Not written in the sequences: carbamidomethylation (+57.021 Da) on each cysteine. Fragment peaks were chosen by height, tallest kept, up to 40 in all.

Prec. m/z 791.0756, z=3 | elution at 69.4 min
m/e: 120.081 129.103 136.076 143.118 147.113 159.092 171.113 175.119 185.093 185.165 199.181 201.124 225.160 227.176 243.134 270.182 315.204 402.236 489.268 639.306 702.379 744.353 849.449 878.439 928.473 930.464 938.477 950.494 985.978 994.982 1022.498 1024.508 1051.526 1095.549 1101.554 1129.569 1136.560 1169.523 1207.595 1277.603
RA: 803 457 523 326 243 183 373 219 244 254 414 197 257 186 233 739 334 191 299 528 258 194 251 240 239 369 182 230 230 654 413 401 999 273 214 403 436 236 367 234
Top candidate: LGVLESDIHSLAGETFNVSSPAK, 99%
Theoretical neutral mass: 2370.2067 Da; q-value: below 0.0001; Measured neutral mass: 2370.205 Da
Peaks accounted for: y1 147.113, y3 315.204, y4 402.236, y5 489.268, y7 702.379, y8 849.449, y9 950.494, y11 1136.560, y12 1207.595, y18++ 930.464, y19++ 994.982, y22++ 1129.569, b2 171.113, b3 270.182, y1-H2O 129.103, y2-NH3 201.124, y17-NH3++ 878.439, y19-H2O++ 985.978, a2 143.118, internal-SP 185.093, internal-LE 243.134, Imm-F 120.081

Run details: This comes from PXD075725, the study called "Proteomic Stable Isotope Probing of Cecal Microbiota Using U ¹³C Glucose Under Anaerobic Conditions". The sample: organism: mouse cecal microbiota; treatment: 100% U-13C glucose labelling; medium: deoxygenated M9 medium with 0.3 g/L sodium thioglycolate; setting: anaerobic incubation. The proteins underwent trypsin digestion. The fragmentation method was HCD, and the measurements were made on Orbitrap Fusion Lumos.